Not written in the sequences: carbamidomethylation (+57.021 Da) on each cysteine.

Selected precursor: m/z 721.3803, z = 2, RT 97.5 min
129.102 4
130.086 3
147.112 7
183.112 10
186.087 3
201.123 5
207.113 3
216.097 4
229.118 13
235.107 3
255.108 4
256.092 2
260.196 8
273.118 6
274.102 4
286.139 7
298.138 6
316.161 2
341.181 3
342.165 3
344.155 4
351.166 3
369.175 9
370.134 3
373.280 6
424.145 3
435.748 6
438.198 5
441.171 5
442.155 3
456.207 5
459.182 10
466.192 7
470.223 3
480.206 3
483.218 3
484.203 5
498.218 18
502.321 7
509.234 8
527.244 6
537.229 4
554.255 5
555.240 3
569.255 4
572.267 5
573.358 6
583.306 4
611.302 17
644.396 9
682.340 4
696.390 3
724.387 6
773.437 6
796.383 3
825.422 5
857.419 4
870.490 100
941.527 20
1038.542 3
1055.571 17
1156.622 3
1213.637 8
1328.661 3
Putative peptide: LDGTNAPEAAEILK [99%]
Mods: none; Elemental formula: C62H104N16O23; Precursor mass error: +0.0 ppm; Observed mass: 1440.746 Da; Residues the ladder does not order: none
Explained peaks:
- y8, 870.49
- y9, 941.53
- int(PEAAE), 498.22
- y10, 1055.57
- int(PEAAEI), 611.30
- b2, 229.12
- y6, 644.40
- b4-H2O, 369.18
- y12, 1213.64
- y2, 260.20
- b3, 286.14
- y4, 502.32
- y1, 147.11
- int(APE), 298.14
- y3, 373.28
- y8^2+, 435.75
- y7, 773.44
- int(GTN), 273.12
- y5, 573.36
- b6-H2O, 554.26
- b6, 572.27
- a2, 201.12
- b5-NH3, 484.20
- int(GTNA), 344.16
- y1-H2O, 129.10
- int(TN), 216.10
- int(DGT), 274.10
- int(GTN-H2O), 255.11
- int(NA), 186.09
- b6-NH3, 555.24
- y13, 1328.66
- b5-H2O, 483.22
- y10-NH3, 1038.54
- y1-NH3, 130.09
- y11, 1156.62
- int(DGT-H2O), 256.09

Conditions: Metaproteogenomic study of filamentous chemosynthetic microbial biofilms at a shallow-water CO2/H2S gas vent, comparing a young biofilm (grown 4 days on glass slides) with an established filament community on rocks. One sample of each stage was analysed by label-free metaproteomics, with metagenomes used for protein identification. The proteins had been digested by trypsin.